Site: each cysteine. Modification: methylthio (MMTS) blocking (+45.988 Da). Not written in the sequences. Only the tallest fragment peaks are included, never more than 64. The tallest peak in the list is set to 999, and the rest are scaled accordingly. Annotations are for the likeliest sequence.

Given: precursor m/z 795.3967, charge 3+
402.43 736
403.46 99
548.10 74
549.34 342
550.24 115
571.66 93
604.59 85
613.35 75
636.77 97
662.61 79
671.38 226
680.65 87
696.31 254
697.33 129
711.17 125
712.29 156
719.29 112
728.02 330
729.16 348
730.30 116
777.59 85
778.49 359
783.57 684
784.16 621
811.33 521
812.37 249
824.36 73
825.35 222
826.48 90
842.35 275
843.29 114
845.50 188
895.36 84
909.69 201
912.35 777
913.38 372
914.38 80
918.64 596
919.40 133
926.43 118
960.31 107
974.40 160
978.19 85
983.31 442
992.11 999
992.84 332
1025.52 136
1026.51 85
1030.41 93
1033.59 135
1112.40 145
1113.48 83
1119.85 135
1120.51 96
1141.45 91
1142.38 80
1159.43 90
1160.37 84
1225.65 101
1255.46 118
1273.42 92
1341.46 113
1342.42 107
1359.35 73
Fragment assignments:
m/z 549.34: y5
m/z 696.31: y6 +F
m/z 811.33: y7 +D
m/z 912.35: y8 +T
m/z 1025.52: y9 +L
m/z 1112.40: y10 +S
m/z 1225.65: y11 +L
m/z 613.35: y11(2+)
m/z 729.16: b6
m/z 842.35: b7 +L
m/z 1030.41: b9 +ST
m/z 1159.43: b10 +E
m/z 636.77: b11(2+) +L
m/z 1359.35: b12 +S
m/z 680.65: b12(2+)
m/z 918.64: b16(2+)
m/z 1119.85: b20(2+)
m/z 895.36: y8-NH3
m/z 711.17: b6-H2O
m/z 712.29: b6-NH3
m/z 824.36: b7-H2O
m/z 825.35: b7-NH3
m/z 1141.45: b10-H2O
m/z 671.38: b12-H2O(2+)
m/z 778.49: b14-H2O(2+)
m/z 728.02: b13-H2O(2+) or y13(2+)
m/z 992.11: y18(2+) or b17(2+)
m/z 550.24: y5 isotope
m/z 697.33: y6 isotope
m/z 730.30: b6 isotope
m/z 812.37: y7 isotope
m/z 826.48: b7-NH3 isotope
m/z 843.29: b7 isotope
m/z 913.38: y8 isotope
m/z 1026.51: y9 isotope
m/z 1113.48: y10 isotope
m/z 1142.38: b10-H2O isotope
Interpretation: WNTNNVLSTELSLTDFFPGTK (secure)
Monoisotopic mass: 2383.1696 Da; Error: -0.6 ppm; Matched intensity: 61%; Backbone bonds with an ion: 11 of 20; Protein: Voltage-dependent anion-selective channel (BEMITA_LOCUS10829, A0A9P0G139); Position in protein: 83-103; Taxon: Bemisia tabaci; Neutral mass: 2383.168 Da

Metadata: The sample comes from Bemisia tabaci. Sample details: material: whole adult insects; medium: cotton seedlings. Proteins were cut into peptides with trypsin. The instrument in this experiment was LTQ Orbitrap Velos. Fragment tolerance: 0.5 m/z.